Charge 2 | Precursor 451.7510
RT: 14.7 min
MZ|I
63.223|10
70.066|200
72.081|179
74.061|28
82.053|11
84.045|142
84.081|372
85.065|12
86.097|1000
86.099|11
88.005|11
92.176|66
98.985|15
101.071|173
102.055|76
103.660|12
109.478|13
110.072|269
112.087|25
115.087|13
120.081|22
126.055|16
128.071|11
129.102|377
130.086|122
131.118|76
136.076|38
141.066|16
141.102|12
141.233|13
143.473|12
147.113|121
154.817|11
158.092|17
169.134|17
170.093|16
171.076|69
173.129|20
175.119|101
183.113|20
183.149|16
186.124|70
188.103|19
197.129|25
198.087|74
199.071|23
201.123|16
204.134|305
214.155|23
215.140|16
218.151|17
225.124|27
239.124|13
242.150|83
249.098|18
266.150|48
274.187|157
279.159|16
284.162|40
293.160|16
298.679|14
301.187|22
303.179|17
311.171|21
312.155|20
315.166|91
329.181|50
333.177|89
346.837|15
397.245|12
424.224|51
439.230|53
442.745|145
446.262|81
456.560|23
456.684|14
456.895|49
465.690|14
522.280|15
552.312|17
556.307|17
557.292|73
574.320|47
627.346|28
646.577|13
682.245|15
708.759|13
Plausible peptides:
1. QSIQIEGK: 99%
PTMs: none | Elemental formula: C38H67N11O14 | Mass error: +0.6 ppm | Intensity explained: 65% | Cleavages seen: 5 of 7 | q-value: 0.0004 | Protein: Carbonic anhydrase (cah, B6EIU7) | Location: 88-95 | Taxon: Aliivibrio salmonicida | Measured neutral mass: 901.487 Da | Residues the ladder does not order: Q1-I3
Fragment assignments:
147.113 → y1
204.134 → y2
333.177 → y3
446.262 → y4
574.320 → y5
329.181 → b3
129.102 → y1-H2O
130.086 → y1-NH3
186.124 → y2-H2O
315.166 → y3-H2O
556.307 → y5-H2O
557.292 → y5-NH3
198.087 → b2-H2O
199.071 → b2-NH3
311.171 → b3-H2O
312.155 → b3-NH3
439.230 → b4-H2O
552.312 → b5-H2O
101.071 → a1
188.103 → a2
301.187 → a3
442.745 → precursor-H2O++
173.129 → internal SI-CO
183.113 → internal SI-H2O
201.123 → internal SI
214.155 → internal IQ-CO
242.150 → internal IQ
84.045 → imm. E-H2O
84.081 → imm. K-NH3
86.097 → imm. L/I
102.055 → imm. E

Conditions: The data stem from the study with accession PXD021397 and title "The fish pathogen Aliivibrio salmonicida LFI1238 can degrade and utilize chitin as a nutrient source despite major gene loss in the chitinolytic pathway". This sample is of Aliivibrio salmonicida LFI1238 origin. Proteins were cut into peptides with trypsin. The peptide ions were fragmented by HCD; the mass spectrometer was Q Exactive.